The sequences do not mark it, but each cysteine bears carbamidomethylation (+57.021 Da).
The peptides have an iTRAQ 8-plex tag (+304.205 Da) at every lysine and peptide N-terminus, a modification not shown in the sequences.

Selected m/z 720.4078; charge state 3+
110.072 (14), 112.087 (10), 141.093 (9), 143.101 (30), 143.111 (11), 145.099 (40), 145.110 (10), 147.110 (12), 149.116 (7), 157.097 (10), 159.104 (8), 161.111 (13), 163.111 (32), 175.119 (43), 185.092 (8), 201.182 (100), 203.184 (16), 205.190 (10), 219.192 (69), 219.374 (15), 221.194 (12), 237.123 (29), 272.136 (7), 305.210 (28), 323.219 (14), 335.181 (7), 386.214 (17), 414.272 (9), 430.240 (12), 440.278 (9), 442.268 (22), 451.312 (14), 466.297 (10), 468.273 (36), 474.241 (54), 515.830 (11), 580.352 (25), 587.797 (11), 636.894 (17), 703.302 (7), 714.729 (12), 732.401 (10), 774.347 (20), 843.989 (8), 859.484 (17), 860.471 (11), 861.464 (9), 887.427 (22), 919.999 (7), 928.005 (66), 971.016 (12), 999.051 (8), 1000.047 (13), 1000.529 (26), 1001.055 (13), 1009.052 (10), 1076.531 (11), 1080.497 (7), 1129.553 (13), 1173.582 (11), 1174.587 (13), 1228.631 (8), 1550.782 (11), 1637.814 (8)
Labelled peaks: y1 175.119, y4 474.241, y6 703.302, y7 774.347, y8 887.427, y9 1000.529, y10 1129.553, y11 1228.631, y13^2 859.484, b1 442.268, b3^2 466.297, b4^2 515.830, b5^2 580.352, b6^2 636.894, y2-NH3 272.136, a1 414.272, precursor-NH3^3 714.729, imm(H) 110.072, imm(R-NH3) 112.087, tag ion 305.210
Proposed peptides: {"HGKVEIIANDQGNR": "near certain, 99%"}
Modifications: only the fixed ones
Formula: C78[13C]14H155N29[15N]2O28
Calculated mass: 2158.2068 Da
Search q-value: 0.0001
Precursor neutral mass: 2158.202 Da
Peptide ends: one end was not made by the enzyme
Residues the ladder does not order: G2-K3, N9-D10, Q11-N13

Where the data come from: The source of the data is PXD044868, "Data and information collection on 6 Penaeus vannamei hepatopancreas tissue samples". Species: Penaeus vannamei. Sample conditions: material: hepatopancreas; treatment: white spot syndrome virus infection; time: 12 h post infection. Enzyme used for proteolysis: trypsin. Acquisition was done on Q Exactive HF.